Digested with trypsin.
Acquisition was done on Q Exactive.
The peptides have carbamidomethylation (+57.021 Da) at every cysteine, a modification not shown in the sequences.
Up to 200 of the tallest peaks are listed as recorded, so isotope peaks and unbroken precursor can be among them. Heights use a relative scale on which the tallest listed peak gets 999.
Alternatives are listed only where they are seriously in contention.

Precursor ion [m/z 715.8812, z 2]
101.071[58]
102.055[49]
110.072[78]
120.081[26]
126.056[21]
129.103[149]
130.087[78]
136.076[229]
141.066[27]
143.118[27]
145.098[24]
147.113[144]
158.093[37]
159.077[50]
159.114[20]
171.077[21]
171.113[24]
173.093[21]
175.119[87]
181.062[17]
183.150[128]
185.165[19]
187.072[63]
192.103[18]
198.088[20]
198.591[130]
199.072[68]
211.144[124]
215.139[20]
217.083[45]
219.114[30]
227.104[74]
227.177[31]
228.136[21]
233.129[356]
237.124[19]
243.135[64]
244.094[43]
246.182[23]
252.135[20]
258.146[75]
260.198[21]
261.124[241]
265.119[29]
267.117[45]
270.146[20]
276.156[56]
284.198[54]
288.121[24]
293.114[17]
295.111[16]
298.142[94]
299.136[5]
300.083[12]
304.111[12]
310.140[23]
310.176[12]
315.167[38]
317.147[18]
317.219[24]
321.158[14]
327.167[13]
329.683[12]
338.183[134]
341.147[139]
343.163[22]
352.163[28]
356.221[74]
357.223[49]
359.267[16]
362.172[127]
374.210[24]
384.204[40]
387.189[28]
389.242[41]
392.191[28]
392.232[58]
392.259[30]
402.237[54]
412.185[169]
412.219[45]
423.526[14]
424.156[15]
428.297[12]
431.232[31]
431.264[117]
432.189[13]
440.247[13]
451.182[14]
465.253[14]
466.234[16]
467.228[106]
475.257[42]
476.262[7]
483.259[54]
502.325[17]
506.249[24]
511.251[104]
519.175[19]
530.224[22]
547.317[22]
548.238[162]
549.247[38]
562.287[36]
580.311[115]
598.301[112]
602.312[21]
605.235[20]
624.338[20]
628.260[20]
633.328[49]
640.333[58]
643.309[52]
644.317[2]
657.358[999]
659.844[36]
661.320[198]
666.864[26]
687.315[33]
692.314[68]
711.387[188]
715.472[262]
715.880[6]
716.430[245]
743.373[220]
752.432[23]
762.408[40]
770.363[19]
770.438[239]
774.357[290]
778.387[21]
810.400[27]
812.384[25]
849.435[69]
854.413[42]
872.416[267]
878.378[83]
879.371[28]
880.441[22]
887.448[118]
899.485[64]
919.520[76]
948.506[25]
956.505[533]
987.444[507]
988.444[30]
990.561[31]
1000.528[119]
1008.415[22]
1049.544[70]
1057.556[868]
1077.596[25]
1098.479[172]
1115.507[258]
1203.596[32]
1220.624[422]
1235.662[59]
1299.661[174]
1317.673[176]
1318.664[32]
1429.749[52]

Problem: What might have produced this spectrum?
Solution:
* IPYTGEIPENAVK: very strong

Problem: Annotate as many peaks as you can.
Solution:
  657.358 y6
  1057.556 y10
  956.505 y9
  1220.624 y11
  233.129 internal PY-CO
  261.124 internal PY
  770.438 y7
  136.076 immonium Y
  661.320 b6
  1317.673 y12
  1299.661 y12-H2O
  412.185 internal PENA
  548.238 internal PYTGE
  129.103 y1-H2O
  147.113 y1
  341.147 internal PEN
  183.150 a2
  362.172 internal PYT
  211.144 b2
  431.264 y4
  511.251 internal PENAV
  130.087 y1-NH3
  227.104 internal PE
  243.135 internal EI
  899.485 y8
  187.072 internal GE
  640.333 y6-NH3
  643.309 b6-H2O
  159.077 internal TG
  633.328 a6
  102.055 immonium E
  244.094 internal EN
  475.257 b4
  1203.596 y11-NH3
  265.119 internal YT
  141.066 internal TG-H2O
  143.118 internal AV-CO
  317.219 y3
  171.113 internal AV
  288.121 internal TGE
  374.210 b3
  246.182 y2
  752.432 y7-H2O
  215.139 internal EI-CO
  237.124 internal YT-CO
  451.182 internal YTGE
  476.262 b4 isotope
  715.880 precursor(2+)
  644.317 b6-H2O isotope
Further peaks fit a co-eluting peptide: ESVQDEYIEYR, 2+, precursor 715.83. Ions: y1 175.119, b2 217.083, y2 338.183, y3 467.228, y4 580.311, y5 743.373, y6 872.416, y7 987.444, y8 1115.507